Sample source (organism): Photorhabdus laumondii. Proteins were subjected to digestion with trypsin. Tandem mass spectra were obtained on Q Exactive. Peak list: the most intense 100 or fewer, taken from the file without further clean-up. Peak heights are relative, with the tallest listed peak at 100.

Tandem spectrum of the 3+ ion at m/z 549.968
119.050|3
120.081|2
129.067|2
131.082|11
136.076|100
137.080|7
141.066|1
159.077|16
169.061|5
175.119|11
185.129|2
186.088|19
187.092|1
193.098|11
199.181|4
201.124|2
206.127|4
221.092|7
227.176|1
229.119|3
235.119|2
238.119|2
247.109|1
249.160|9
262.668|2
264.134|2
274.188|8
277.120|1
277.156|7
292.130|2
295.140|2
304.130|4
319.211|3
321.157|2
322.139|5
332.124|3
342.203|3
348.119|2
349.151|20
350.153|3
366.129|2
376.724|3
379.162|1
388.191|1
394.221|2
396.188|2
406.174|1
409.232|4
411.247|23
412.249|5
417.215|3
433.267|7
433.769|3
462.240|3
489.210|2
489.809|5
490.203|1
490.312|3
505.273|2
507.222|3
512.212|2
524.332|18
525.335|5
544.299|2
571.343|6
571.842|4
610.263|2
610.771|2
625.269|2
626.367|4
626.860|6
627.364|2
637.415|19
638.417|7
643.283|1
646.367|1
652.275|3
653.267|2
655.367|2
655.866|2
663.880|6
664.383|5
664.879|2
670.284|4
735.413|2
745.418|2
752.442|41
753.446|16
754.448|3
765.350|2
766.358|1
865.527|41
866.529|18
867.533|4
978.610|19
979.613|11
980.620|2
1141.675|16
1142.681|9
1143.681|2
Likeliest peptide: TGYGQYLLDLLHVR, confident, 99%
Modified residues: none
Chemical formula: C76H118N20O21
Calculated monoisotopic mass: 1646.8780 Da
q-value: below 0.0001
From protein: Glucose-1-phosphate thymidylyltransferase (rfbA, A0A6L9JIF9)
Position in protein: 276-289
Marked peaks: 175.119 y1, 274.188 y2, 411.247 y3, 206.127 y3++, 524.332 y4, 262.668 y4++, 637.415 y5, 319.211 y5++, 752.442 y6, 376.724 y6++, 865.527 y7, 433.267 y7++, 978.610 y8, 489.809 y8++, 1141.675 y9, 571.343 y9++, 663.880 y11++, 745.418 y12++, 159.077 b2, 322.139 b3, 379.162 b4, 507.222 b5, 670.284 b6, 394.221 y3-NH3, 735.413 y6-NH3, 626.367 y10-H2O++, 626.860 y10-NH3++, 655.367 y11-NH3++, 141.066 b2-H2O, 304.130 b3-H2O, 489.210 b5-H2O, 652.275 b6-H2O, 765.350 b7-H2O, 131.082 a2, 186.088 internal-GQ, 193.098 internal-GY-CO, 199.181 internal-LL-CO, 201.124 internal-LD-CO, 221.092 internal-GY, 227.176 internal-LL, 229.119 internal-LD, 249.160 internal-YL-CO, 264.134 internal-QY-CO, 277.156 internal-YL, 292.130 internal-QY, 342.203 internal-LLD, 349.151 internal-YGQ, 406.174 internal-GYGQ, 462.240 internal-GQYL, 505.273 internal-YLLD, 512.212 internal-YGQY, 136.076 immonium Y, 137.080 immonium Y isotope, 187.092 internal-GQ isotope, 350.153 internal-YGQ isotope, 412.249 y3 isotope, 433.769 y7++ isotope, 490.312 y8++ isotope, 525.335 y4 isotope, 571.842 y9++ isotope, 627.364 y10-NH3++ isotope, 638.417 y5 isotope, 655.866 y11-NH3++ isotope, 664.383 y11++ isotope, 664.879 y11++ 2nd isotope, 753.446 y6 isotope, 754.448 y6 2nd isotope, 766.358 b7-H2O isotope, 866.529 y7 isotope, 867.533 y7 2nd isotope, 979.613 y8 isotope, 980.620 y8 2nd isotope, 1142.681 y9 isotope, 1143.681 y9 2nd isotope